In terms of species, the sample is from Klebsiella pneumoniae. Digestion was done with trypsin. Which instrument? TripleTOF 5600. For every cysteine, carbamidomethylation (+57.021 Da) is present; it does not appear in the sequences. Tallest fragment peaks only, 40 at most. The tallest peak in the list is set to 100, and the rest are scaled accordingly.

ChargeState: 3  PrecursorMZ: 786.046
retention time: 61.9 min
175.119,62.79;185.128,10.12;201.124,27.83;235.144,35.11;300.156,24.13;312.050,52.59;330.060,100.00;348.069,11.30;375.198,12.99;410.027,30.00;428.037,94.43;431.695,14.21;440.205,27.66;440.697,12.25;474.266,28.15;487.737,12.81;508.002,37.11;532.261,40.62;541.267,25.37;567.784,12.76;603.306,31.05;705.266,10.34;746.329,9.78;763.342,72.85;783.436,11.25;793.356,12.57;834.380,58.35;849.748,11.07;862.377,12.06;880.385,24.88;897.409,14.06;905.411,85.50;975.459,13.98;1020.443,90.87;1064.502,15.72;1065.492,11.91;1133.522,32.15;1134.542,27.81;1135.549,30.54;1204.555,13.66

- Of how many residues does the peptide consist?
  Its length is 22 residues.

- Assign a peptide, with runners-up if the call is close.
  QSSEQHLSIAAALDAACEVAER
Certainty: secure, 99%
Alternative assignments: none close

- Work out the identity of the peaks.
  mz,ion
175.119,y1+
185.128,int(IA)
201.124,int(LS)
300.156,int(ALD)
375.198,y3+
440.205,b8-H2O++
440.697,b8-NH3++
474.266,y4+
532.261,b10-H2O++
541.267,b10++
567.784,b11-H2O++
603.306,y5+
763.342,y6+
793.356,b7-NH3+
834.380,y7+
880.385,b8-NH3+
897.409,b8+
905.411,y8+
1020.443,y9+
1064.502,b10-NH3+
1133.522,y10+
1134.542,b11-H2O+
1135.549,b11-NH3+
1204.555,y11+

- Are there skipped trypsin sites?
  No missed cleavages.